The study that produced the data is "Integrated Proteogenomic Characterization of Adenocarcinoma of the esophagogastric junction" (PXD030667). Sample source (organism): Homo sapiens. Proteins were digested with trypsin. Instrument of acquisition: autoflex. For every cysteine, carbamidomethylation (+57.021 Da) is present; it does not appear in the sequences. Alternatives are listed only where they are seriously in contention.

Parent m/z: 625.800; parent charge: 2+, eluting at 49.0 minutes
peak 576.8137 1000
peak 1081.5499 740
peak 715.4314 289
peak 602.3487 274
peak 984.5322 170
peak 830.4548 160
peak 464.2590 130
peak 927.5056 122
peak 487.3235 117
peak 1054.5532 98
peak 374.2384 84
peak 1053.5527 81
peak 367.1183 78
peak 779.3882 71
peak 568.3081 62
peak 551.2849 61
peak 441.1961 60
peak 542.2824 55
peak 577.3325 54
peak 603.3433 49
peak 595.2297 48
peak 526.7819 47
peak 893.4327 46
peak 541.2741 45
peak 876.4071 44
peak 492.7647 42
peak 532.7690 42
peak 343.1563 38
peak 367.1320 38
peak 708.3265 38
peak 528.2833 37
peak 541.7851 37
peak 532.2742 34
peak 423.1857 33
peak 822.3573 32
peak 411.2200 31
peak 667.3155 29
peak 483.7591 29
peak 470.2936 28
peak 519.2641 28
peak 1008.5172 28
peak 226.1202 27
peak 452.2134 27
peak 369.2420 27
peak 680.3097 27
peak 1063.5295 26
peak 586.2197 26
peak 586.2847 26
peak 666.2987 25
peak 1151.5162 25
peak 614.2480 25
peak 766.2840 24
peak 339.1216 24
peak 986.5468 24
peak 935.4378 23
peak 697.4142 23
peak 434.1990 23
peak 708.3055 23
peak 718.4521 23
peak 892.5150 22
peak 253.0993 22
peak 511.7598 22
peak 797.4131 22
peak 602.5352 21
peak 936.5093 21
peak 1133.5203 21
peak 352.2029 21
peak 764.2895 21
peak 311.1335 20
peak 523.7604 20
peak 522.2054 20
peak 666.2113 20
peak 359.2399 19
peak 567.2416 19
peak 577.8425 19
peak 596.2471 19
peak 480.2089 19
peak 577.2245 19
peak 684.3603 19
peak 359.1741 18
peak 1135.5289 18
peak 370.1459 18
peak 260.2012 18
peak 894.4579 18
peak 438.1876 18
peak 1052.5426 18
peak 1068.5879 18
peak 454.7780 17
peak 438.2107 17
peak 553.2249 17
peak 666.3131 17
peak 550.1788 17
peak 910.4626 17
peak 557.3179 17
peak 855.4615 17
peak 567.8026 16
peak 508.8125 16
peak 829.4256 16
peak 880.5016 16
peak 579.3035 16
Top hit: VS(+79.97)GPDLDLNLK, confident
Modifications: phosphorylation on S2; Intensity explained: 52%; Bond coverage: 9 of 10; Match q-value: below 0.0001; Protein match: Neuroblast differentiation-associated protein AHNAK (AHNAK, Q09666); Measured neutral mass: 1249.585 Da; Order taken from the database: L10-K11
Fragment assignments:
b3-H3PO4: 226.1202
y2: 260.2012
y3: 374.2384
internal PDLD: 441.1961
y8(2+): 464.2590
y4-NH3: 470.2936
y9-H2O(2+): 483.7591
y4: 487.3235
y9(2+): 492.7647
b6-H3PO4: 551.2849
prec-H3PO4(2+): 576.8137
y5: 602.3487
b7-H3PO4: 666.3131
y6-H2O: 697.4142
y6: 715.4314
b7: 764.2895
b8-H3PO4: 779.3882
y7: 830.4548
b9-H3PO4: 893.4327
y8: 927.5056
y9: 984.5322
y10-H3PO4: 1053.5527
y10-H3PO4+i: 1054.5532
y10-H2O: 1133.5203
y10: 1151.5162